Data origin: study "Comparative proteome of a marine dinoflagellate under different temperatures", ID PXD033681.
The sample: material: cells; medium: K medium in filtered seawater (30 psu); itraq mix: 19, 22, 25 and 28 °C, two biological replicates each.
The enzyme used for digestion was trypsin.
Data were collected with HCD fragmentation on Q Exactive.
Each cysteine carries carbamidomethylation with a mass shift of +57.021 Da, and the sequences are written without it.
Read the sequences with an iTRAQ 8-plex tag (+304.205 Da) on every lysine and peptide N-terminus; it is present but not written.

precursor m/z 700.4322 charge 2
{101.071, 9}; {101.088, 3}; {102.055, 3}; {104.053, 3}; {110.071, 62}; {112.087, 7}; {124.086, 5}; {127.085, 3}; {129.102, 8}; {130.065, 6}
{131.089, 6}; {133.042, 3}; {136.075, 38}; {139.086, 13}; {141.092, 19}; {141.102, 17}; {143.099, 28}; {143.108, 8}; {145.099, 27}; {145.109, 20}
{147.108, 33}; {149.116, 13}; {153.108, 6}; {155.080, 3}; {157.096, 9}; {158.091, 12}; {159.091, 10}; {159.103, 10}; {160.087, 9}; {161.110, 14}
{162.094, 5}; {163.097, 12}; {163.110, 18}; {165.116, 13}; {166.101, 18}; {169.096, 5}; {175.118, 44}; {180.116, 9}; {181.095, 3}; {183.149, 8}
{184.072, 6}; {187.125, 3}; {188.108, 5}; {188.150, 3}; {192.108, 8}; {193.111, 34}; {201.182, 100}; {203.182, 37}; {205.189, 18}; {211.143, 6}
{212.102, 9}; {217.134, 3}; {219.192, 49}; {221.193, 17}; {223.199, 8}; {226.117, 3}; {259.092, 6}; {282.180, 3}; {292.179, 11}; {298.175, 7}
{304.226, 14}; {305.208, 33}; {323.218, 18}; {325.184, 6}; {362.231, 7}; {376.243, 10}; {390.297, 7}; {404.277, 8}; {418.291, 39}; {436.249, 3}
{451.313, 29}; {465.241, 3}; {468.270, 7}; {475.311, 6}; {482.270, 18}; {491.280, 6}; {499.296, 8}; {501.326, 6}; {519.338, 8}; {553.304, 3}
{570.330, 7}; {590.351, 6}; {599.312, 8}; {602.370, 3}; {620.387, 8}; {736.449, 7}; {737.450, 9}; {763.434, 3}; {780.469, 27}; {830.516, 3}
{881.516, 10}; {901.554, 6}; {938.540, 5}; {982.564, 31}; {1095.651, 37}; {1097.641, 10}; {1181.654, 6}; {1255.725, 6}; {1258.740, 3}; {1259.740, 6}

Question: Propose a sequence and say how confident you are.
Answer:
* LTTPIAPNLR [confident]

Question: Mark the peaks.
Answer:
Imm-R-NH3	112.087
y1-NH3	158.091
y1	175.118
internal PIA	282.180
cleaved tag	305.208
internal PNL	325.184
a1	390.297
b1	418.291
y4-NH3	482.270
y4	499.296
b2-H2O	501.326
b2	519.338
y5-NH3	553.304
y5	570.330
b3-H2O	602.370
b3	620.387
y7-NH3	763.434
y7	780.469
b5	830.516
y8	881.516
b6	901.554
y9	982.564
b8-NH3	1095.651

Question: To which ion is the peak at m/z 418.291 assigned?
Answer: Peak m/z 418.291 -> b1: the first residue (L), charge 1+.

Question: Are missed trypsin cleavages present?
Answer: The peptide contains none.